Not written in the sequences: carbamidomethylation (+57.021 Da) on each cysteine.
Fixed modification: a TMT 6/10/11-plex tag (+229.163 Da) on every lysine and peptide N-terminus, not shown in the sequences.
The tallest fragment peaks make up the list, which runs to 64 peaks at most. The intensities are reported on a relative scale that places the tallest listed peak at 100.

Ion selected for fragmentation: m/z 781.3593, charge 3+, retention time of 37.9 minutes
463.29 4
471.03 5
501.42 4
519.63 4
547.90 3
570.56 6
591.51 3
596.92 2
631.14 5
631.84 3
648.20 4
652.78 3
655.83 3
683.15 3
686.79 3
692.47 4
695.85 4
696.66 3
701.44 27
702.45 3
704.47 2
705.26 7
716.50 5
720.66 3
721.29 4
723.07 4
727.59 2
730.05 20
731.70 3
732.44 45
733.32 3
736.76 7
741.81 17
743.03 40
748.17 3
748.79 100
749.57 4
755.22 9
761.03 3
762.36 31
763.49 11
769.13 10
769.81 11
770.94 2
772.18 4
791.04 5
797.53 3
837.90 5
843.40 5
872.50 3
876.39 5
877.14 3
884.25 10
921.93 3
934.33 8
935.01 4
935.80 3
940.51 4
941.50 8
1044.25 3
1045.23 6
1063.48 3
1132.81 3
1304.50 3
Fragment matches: y2 +SK = 463.29 | y4 +GQ = 648.20 | y6 +GG = 762.36 | y8 +GD = 934.33 | y9 +E = 1063.48 | y12 +PGS = 1304.50 | y12 2+ = 652.78 | y13 2+ +P = 701.44 | y14 2+ +G = 730.05 | y16 2+ +SE = 837.90 | b4 = 755.22 | b5 +E = 884.25 | b16 2+ = 876.39 | b6-H3PO4 = 843.40 | b9-H3PO4 2+ = 547.90 | b11-H3PO4 2+ = 655.83 | b13-H3PO4 2+ = 741.81 | b18-H3PO4 2+ = 935.01 | precursor-H3PO4 3+ = 748.79 | y6 13C = 763.49
Rank 1: RDS(+79.97)SEGPPGSEGDGGGQSK (70%) or RDSS(+79.97)EGPPGSEGDGGGQSK (25%)
Protein: SNF-related serine/threonine-protein kinase (Snrk, Q8VDU5)
Position in protein: 567-585
Species: Mus musculus
Precursor neutral mass: 2341.056 Da

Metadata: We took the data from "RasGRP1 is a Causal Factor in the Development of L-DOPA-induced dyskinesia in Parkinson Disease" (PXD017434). Material from Mus musculus was analysed. The study asks how striatal RasGRP1 contributes to L-DOPA-induced dyskinesia in a 6-hydroxydopamine lesioned mouse model of Parkinson disease. Striatum from wild type and RasGRP1 knockout mice treated with L-DOPA was analysed by TMT-labelled phosphoproteomics, with both genotypes multiplexed in each plex. Recorded for this sample: material: striatum; treatment: L-DOPA; extract: phosphopeptide enrichment (Fe-NTA). For digestion, trypsin was used. The instrument was Orbitrap Fusion, and the fragmentation method was CID. Expect fragment mass errors of up to 0.5 m/z.